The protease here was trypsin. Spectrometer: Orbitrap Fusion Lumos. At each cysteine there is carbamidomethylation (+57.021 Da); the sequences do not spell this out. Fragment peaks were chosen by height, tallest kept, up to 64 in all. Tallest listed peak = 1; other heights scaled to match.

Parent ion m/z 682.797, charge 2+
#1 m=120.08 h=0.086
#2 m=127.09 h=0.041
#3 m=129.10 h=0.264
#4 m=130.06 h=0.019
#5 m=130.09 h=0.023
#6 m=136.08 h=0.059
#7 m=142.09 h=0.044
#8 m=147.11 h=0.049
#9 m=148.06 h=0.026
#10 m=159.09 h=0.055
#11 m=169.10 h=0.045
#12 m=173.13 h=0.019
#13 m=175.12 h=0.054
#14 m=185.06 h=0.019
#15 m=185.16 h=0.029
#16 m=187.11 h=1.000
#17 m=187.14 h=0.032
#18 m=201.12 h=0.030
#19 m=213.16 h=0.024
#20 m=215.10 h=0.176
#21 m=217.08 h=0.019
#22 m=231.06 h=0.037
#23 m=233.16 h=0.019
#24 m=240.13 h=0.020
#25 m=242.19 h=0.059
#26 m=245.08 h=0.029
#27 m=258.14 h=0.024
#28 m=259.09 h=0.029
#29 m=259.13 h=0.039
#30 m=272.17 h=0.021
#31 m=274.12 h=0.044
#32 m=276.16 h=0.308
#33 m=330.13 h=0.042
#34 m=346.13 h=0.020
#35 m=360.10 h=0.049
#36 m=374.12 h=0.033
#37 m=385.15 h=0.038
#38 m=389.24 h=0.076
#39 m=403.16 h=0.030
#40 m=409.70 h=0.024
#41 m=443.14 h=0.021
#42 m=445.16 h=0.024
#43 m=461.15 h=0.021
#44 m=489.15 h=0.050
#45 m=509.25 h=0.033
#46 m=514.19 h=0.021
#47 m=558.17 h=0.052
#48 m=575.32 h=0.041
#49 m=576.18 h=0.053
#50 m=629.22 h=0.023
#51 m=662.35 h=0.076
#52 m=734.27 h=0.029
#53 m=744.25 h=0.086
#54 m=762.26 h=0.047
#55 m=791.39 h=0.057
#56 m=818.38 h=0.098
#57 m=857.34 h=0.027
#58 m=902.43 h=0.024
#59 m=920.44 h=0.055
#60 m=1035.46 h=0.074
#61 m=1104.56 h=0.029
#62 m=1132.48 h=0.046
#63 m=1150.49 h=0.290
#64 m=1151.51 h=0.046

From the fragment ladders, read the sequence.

At charge 2+, a precursor m/z of 682.797 gives a neutral mass of 1363.579 Da.

y ladder, read from the C-terminal end, beginning with water plus a proton (19.018):
y1 148.06: +129.04 = E
y2 276.16: +128.10 = K
y3 389.24: +113.08 = L/I
y4 575.32: +186.08 = W
y5 662.35: +87.03 = S
y6 791.39: +129.04 = E
y7 920.44: +129.05 = E
y8 1035.46: +115.02 = D
y9 1150.49: +115.03 = D
Gap between the last y ion and the whole peptide (MH+): 214.10 = tentatively D + V, order unknown

b ions, from the N-terminus, starting at a proton (1.007):
b2 215.10: +214.09 = tentatively D + V, order unknown
b3 330.13: +115.03 = D
b4 445.16: +115.03 = D

These singly charged ions give only part of the sequence: [gap 214.09]DDEESWLKE. Mass does not tell L from I, so L stands for either.

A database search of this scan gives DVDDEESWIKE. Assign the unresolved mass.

The gap of 214.09 is DV, calculated 214.095.
Peptide mass: 1363.578 Da (calculated).

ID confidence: 99%
Assignments: 148.06: y1 | 159.09: imm. W | 187.11: a2 | 215.10: b2 | 217.08: int(ES) | 231.06: int(DD) | 242.19: int(IK) | 245.08: int(DE) | 258.14: y2-H2O | 259.09: int(EE) | 259.13: y2-NH3 | 274.12: int(SW) | 276.16: y2 | 330.13: b3 | 346.13: int(EES) | 360.10: int(DDE) | 374.12: int(DEE) | 385.15: int(ESW-H2O) | 389.24: y3 | 403.16: int(ESW) | 445.16: b4 | 461.15: int(DEES) | 489.15: int(DDEE) | 575.32: y4 | 662.35: y5 | 791.39: y6 | 902.43: y7-H2O | 920.44: y7 | 1035.46: y8 | 1132.48: y9-H2O | 1150.49: y9